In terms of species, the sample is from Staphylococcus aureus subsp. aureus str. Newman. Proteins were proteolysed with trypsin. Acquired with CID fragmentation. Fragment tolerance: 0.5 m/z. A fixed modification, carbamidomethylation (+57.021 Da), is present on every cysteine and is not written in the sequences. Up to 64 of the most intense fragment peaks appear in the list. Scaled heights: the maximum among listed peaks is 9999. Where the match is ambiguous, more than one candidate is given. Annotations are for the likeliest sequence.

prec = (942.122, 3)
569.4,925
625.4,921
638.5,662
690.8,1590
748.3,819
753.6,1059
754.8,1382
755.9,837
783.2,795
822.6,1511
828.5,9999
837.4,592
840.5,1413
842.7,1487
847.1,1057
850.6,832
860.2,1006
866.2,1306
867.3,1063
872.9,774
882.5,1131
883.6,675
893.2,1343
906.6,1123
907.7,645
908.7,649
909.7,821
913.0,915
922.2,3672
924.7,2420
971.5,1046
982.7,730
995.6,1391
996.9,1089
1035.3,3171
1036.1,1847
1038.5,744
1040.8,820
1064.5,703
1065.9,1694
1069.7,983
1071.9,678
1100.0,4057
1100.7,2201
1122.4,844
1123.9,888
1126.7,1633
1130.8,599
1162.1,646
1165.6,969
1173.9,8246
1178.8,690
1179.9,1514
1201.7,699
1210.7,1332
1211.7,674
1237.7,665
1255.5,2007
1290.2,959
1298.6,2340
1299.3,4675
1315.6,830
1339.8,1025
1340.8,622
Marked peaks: y15^2+ (840.5), y16^2+ +Y (922.2), y20^2+ (1173.9), y21^2+ +Y (1255.5), y22^2+ +S (1298.6), b14-18^2+ (847.1), y12^2+ or y18^3+ (690.8), b18^2+ or y18^2+ (1035.3)
Candidate peptides:
1) DISYFENIYDALHEDGDAELFLVK(+8.01): 90%
Modifications: a heavy SILAC label on K24 | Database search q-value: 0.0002 | Measured neutral mass: 2823.344 Da